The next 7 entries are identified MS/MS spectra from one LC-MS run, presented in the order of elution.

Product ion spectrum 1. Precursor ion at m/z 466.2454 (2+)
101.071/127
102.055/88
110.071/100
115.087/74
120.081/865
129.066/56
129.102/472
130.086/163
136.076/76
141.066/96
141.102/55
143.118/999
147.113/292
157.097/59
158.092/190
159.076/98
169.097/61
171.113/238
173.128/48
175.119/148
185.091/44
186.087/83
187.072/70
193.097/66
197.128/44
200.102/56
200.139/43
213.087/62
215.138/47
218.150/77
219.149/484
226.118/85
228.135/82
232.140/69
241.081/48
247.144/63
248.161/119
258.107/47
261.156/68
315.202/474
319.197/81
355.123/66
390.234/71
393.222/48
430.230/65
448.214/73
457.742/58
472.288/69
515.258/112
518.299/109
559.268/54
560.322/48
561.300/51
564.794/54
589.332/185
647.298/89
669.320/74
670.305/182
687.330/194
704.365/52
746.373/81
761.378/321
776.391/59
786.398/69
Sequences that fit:
1. GLGDAGAAATK	99%
Modified residues: none
Calculated monoisotopic mass: 930.4771 Da
Error: -0.9 ppm
Intensity explained: 40%
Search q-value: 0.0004
Residues whose order the peaks leave open: G1-L2, G6-A7
What each peak is:
| m/z | ion |
|---|---|
| 143.118 | a2 |
| 129.102 | y1-H2O |
| 761.378 | y9 |
| 147.113 | y1 |
| 171.113 | b2 |
| 687.330 | y8-NH3 |
| 589.332 | y7 |
| 130.086 | y1-NH3 |
| 248.161 | y2 |
| 518.299 | y6 |
| 228.135 | b3 |
| 319.197 | y3 |
| 390.234 | y4 |
| 200.102 | AGA internal |
| 704.365 | y8 |
| 200.139 | a3 |

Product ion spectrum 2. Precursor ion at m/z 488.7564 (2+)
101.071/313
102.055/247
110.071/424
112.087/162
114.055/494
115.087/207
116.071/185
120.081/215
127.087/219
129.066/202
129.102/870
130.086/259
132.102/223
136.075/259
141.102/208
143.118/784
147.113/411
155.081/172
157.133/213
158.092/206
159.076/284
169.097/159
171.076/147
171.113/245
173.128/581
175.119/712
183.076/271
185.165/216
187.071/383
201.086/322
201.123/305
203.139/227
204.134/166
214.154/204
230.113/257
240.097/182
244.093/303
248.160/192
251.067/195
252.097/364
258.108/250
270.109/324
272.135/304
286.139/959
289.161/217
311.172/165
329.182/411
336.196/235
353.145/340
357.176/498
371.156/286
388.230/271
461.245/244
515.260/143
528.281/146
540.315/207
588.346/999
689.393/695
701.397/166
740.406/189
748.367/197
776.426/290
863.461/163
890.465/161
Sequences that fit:
1. [Acetyl]-ASSTVTVNR	99%
Modified residues: acetylation on the N-terminus
Calculated monoisotopic mass: 975.4985 Da
Error: -0.3 ppm
Intensity explained: 30%
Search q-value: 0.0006
Residues whose order the peaks leave open: V5-T6
What each peak is:
| m/z | ion |
|---|---|
| 588.346 | y5 |
| 175.119 | y1 |
| 689.393 | y6 |
| 114.055 | b1 |
| 270.109 | b3-H2O |
| 201.086 | b2 |
| 272.135 | y2-NH3 |
| 776.426 | y7 |
| 371.156 | b4-H2O |
| 183.076 | b2-H2O |
| 388.230 | y3 |
| 336.196 | y6-H2O++ |
| 289.161 | y2 |
| 158.092 | y1-NH3 |
| 863.461 | y8 |
| 112.087 | immonium R-NH3 |

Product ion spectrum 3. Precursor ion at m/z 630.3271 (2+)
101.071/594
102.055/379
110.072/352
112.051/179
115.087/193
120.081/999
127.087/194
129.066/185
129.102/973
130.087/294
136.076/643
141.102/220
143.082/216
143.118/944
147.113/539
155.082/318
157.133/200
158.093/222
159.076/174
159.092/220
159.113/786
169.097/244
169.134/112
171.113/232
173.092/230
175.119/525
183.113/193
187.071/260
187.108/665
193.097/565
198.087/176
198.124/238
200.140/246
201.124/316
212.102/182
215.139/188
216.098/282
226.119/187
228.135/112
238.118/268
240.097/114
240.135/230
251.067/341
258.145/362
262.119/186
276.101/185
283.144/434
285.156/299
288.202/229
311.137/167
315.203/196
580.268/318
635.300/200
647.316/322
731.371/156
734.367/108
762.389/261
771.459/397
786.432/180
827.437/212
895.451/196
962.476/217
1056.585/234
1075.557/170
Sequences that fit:
1. SVAAGLNPM[Oxidation]DLR	90%
Modified residues: oxidation on M9
Calculated monoisotopic mass: 1258.6340 Da
Error: +4.5 ppm
Intensity explained: 18%
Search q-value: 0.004
Residues whose order the peaks leave open: S1-V2, A4-N7, P8-D10
What each peak is:
| m/z | ion |
|---|---|
| 159.113 | a2 |
| 187.108 | b2 |
| 175.119 | y1 |
| 258.145 | b3 |
| 647.316 | y5 |
| 169.097 | b2-H2O |
| 240.135 | b3-H2O |
| 288.202 | y2 |
| 158.093 | y1-NH3 |

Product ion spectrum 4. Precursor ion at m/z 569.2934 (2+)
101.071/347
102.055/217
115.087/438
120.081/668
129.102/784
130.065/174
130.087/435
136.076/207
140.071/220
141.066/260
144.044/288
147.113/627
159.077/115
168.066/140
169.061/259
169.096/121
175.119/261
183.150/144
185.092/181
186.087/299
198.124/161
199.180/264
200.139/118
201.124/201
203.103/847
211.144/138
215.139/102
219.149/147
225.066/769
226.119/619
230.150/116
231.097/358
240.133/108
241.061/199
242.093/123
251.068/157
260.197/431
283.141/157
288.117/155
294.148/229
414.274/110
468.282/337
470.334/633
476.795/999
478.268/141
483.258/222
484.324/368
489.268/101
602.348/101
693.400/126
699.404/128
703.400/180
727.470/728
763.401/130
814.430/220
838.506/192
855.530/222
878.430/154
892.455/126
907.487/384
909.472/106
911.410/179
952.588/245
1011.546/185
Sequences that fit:
1. TEGFTLENVK	99%
Modified residues: none
Calculated monoisotopic mass: 1136.5714 Da
Error: +0.8 ppm
Intensity explained: 27%
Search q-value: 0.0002
Residues whose order the peaks leave open: T1-E2, E7-V9
What each peak is:
| m/z | ion |
|---|---|
| 203.103 | a2 |
| 129.102 | y1-H2O |
| 120.081 | immonium F |
| 147.113 | y1 |
| 130.087 | y1-NH3 |
| 907.487 | y8 |
| 231.097 | b2 |
| 102.055 | immonium E |
| 703.400 | y6 |
| 288.117 | b3 |
| 489.268 | y4 |
| 602.348 | y5 |

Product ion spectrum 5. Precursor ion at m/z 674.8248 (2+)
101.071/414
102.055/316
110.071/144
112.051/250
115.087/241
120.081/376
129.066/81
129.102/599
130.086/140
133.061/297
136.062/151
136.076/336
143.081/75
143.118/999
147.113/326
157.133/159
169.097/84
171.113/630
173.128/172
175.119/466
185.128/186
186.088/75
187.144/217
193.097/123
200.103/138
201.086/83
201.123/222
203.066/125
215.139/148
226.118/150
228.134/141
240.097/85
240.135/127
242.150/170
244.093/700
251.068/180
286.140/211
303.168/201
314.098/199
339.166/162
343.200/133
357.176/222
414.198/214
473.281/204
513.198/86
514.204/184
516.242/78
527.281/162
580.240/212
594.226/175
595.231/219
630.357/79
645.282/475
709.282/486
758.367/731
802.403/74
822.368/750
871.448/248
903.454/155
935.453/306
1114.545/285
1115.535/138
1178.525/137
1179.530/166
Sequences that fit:
1. AVDQLIEEEM[Oxidation]R	99%
Modified residues: oxidation on M10
Calculated monoisotopic mass: 1347.6340 Da
Error: +0.8 ppm
Intensity explained: 47%
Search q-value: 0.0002
Residues whose order the peaks leave open: A1-V2, E8-M10
What each peak is:
| m/z | ion |
|---|---|
| 143.118 | a2 |
| 822.368 | y6 |
| 758.367 | y6-CH4SO |
| 171.113 | b2 |
| 709.282 | y5 |
| 645.282 | y5-CH4SO |
| 175.119 | y1 |
| 101.071 | immonium Q |
| 102.055 | immonium E |
| 935.453 | y7 |
| 1114.545 | y9-CH4SO |
| 871.448 | y7-CH4SO |
| 357.176 | DQL internal |
| 414.198 | b4 |
| 580.240 | y4 |
| 286.140 | b3 |
| 1179.530 | y9 isotope |
| 527.281 | b5 |
| 1178.525 | y9 |
| 516.242 | y4-CH4SO |

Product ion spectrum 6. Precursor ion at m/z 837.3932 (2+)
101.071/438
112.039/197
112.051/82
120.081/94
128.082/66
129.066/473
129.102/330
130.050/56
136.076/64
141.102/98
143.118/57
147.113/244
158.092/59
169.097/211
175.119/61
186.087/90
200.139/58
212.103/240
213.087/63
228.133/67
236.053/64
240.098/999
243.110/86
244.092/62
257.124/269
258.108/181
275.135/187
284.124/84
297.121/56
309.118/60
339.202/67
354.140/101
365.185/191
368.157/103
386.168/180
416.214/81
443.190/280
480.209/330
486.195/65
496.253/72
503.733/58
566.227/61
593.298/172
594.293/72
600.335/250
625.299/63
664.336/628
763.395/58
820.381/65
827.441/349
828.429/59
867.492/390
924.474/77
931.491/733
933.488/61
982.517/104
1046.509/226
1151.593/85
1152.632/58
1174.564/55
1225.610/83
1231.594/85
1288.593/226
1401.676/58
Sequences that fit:
1. [Acetyl]-SQQGGQDPAVAIDM[Oxidation]AK	99%
Modified residues: acetylation on the N-terminus and oxidation on M14
Calculated monoisotopic mass: 1672.7727 Da
Error: -0.5 ppm
Intensity explained: 68%
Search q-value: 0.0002
Residues whose order the peaks leave open: P8-A9, M14-A15
What each peak is:
| m/z | ion |
|---|---|
| 240.098 | b2-H2O |
| 931.491 | y9 |
| 664.336 | y6 |
| 101.071 | immonium Q |
| 867.492 | y9-CH4SO |
| 480.209 | y4 |
| 129.102 | y1-H2O |
| 443.190 | b4 |
| 257.124 | QQ internal |
| 600.335 | y6-CH4SO |
| 147.113 | y1 |
| 1046.509 | y10 |
| 169.097 | PA internal |
| 365.185 | y3 |
| 258.108 | b2 |
| 386.168 | b3 |
| 593.298 | y5 |
| 982.517 | y10-CH4SO |
| 368.157 | b3-H2O |
| 141.102 | PA-CO internal |
| 186.087 | QG internal |
| 243.110 | QGG internal |
| 1231.594 | y12 |
| 284.124 | DPA internal |
| 416.214 | y4-CH4SO |
| 339.202 | PAVA internal |
| 213.087 | DP internal |
| 244.092 | QD internal |
| 158.092 | QG-CO internal |
| 200.139 | y2-H2O |
| 763.395 | y7 |
| 130.050 | b1 |
| 1174.564 | y11 |

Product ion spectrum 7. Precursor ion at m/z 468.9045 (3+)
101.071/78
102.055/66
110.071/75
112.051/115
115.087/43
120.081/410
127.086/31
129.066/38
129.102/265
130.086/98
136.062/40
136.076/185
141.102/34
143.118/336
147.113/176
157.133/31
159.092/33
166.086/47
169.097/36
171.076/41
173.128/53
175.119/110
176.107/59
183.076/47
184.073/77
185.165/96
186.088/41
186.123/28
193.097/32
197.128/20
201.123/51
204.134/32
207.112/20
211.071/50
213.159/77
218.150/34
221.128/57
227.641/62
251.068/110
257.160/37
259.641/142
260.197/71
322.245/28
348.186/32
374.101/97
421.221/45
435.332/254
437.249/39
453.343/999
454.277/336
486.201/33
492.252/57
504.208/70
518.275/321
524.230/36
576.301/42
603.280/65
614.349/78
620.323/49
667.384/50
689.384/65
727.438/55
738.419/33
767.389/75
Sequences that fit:
1. QM[Oxidation]DLVAGGVPM[Oxidation]VR	90%
Modified residues: oxidation on M2 and oxidation on M11
Calculated monoisotopic mass: 1403.6901 Da
Error: +1.1 ppm
Intensity explained: 23%
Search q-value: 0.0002
Residues whose order the peaks leave open: Q1-L4, A6-V9, M11-V12
What each peak is:
| m/z | ion |
|---|---|
| 454.277 | y4-CH4SO |
| 518.275 | y4 |
| 259.641 | y4++ |
| 175.119 | y1 |
| 374.101 | b3-NH3 |
| 101.071 | a1 |
| 504.208 | b4 |
| 603.280 | b5 |
| 227.641 | y4-CH4SO++ |
| 667.384 | y7-CH4SO |
| 421.221 | y3 |
| 257.160 | y2-NH3 |
| 486.201 | b4-H2O |

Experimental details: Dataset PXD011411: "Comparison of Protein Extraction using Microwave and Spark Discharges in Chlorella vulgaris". Source species: Chlorella vulgaris. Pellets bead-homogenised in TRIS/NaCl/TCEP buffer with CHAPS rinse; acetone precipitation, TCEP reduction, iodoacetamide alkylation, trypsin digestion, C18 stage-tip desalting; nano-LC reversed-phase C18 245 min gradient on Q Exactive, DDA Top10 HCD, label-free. Experimental condition: material: whole cells; treatment: spark discharge; extract: pellet; time: directly processed. Digestion protease: trypsin. The instrument was Q Exactive, and the fragmentation method was HCD.